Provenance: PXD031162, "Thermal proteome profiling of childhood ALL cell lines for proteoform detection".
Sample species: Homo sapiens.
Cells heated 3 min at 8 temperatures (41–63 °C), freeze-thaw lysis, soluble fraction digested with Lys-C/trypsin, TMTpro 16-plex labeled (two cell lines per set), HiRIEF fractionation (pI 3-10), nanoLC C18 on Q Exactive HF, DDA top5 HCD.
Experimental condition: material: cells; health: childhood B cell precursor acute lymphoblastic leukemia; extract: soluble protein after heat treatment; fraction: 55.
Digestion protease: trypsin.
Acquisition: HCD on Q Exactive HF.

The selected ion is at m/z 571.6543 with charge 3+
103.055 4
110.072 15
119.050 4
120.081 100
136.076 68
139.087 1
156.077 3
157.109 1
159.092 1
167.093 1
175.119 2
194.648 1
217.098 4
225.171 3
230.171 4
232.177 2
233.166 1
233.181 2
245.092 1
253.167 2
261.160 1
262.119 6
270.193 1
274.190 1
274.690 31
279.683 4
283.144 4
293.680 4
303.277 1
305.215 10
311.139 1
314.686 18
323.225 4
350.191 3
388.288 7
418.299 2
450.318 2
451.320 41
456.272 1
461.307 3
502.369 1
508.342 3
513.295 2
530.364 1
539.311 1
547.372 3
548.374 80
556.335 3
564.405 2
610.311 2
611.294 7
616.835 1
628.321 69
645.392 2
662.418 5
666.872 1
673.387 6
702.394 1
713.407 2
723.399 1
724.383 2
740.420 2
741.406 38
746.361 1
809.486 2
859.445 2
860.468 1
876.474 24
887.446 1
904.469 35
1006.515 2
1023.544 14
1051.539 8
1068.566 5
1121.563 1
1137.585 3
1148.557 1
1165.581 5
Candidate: RLWGDIYFNPK[TMTpro] - 0.99
Elemental formula: C76[13C]7H122N18[15N]2O19
Monoisotopic mass: 1711.9371 Da
Error: +2.3 ppm
Backbone bonds with an ion: 9 of 10
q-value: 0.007
Protein match: 116 kDa U5 small nuclear ribonucleoprotein component (EFTUD2, Q15029)
Residues: 342-352
Taxon: Homo sapiens
Peak identities: Imm-F at 120.081 | Imm-Y at 136.076 | Imm-W at 159.092 | b2-17 at 253.167 | int(FN) at 262.119 | b2 at 270.193 | y2^2 at 274.690 | int(YF-28) at 283.144 | intact tag at 305.215 | int(YF) at 311.139 | y1 at 451.320 | b3 at 456.272 | b4 at 513.295 | y2-18 at 530.364 | y2 at 548.374 | b5-18 at 610.311 | b5-17 at 611.294 | b5 at 628.321 | y3-17 at 645.392 | y3 at 662.418 | a6 at 713.407 | b6-18 at 723.399 | b6-17 at 724.383 | b6 at 741.406 | y4 at 809.486 | a7 at 876.474 | b7-17 at 887.446 | b7 at 904.469 | a8 at 1023.544 | b8 at 1051.539 | a9 at 1137.585 | b9-17 at 1148.557 | b9 at 1165.581